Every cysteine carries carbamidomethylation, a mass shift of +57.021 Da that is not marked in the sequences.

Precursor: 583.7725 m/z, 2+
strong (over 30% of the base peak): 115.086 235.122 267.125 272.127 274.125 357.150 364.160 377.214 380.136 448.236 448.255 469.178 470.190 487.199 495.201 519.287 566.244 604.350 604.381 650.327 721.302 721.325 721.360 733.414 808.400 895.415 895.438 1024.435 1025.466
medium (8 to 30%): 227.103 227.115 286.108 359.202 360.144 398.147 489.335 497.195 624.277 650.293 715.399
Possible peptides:
1. AAESSAMAATEK (0.99)
Mods: none | Elemental formula: C46H79N13O20S | Explained intensity: 35% | Bonds covered: 7 of 11 | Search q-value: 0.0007 | Protein: NADH dehydrogenase [ubiquinone] 1 alpha subcomplex subunit 7 (Ndufa7, Q9Z1P6) | Taxon: Mus musculus | Precursor neutral mass: 1165.530 Da | Order not shown by the fragments: A1-E3, T10-K12
Explained peaks: 115.09 a2, 272.13 b3, 274.13 internal-AMA, 359.20 y3-H2O, 377.21 y3, 448.24 y4, 519.29 y5, 650.33 y6, 721.36 y7, 808.40 y8, 895.42 y9

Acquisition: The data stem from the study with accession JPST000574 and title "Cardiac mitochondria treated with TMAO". Species: Mus musculus. Sample details: run type: fraction series; material: cardiac mitochondria; extract: SDS-PAGE in-gel tryptic digest. The peptides come from proteins digested with trypsin. Mass spectrometer used: TripleTOF 5600.